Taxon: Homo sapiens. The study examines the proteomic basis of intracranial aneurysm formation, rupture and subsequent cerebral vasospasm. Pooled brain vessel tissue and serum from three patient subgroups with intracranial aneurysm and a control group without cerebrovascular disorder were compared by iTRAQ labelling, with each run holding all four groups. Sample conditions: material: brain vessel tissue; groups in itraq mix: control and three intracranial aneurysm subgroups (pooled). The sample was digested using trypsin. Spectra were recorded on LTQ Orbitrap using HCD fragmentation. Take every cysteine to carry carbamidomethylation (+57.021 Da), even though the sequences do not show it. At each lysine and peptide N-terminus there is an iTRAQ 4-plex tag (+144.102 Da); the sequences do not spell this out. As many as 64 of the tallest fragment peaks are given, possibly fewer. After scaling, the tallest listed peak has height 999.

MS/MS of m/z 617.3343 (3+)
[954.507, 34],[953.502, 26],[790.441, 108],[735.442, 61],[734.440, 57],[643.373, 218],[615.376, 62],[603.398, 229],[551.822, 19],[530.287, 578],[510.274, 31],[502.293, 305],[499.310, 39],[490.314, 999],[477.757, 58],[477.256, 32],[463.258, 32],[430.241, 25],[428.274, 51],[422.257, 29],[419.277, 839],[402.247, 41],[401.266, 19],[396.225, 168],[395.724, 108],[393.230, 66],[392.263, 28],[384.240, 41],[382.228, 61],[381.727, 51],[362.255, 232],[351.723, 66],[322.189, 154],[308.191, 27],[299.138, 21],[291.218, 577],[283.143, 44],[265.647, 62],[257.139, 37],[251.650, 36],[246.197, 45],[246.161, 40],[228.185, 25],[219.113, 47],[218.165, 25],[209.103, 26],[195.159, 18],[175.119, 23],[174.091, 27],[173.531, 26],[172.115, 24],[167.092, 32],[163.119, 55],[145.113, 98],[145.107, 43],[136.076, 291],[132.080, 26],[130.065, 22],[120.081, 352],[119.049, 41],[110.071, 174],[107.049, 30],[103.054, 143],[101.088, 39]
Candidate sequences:
* TFHIFYYMIAGAK - 99%
Modifications: only the fixed ones
Elemental formula: C85[13C]6H132N18[15N]2O19S
Explained intensity: 76%
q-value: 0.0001
Protein: Myosin-11 (MYH11, P35749)
Neutral mass: 1848.981 Da
Order not shown by the fragments: none
Labelled peaks: 110.071 (Imm-H) | 120.081 (Imm-F) | 136.076 (Imm-Y) | 218.165 (a1) | 246.161 (b1) | 265.647 (b3++) | 291.218 (y1) | 322.189 (b4++) | 362.255 (y2) | 393.230 (b2) | 395.724 (b5++) | 401.266 (y3-H2O) | 402.247 (y3-NH3) | 419.277 (y3) | 477.256 (b6++) | 490.314 (y4) | 502.293 (a3) | 530.287 (b3) | 603.398 (y5) | 615.376 (a4) | 643.373 (b4) | 734.440 (y6) | 790.441 (b5) | 953.502 (b6)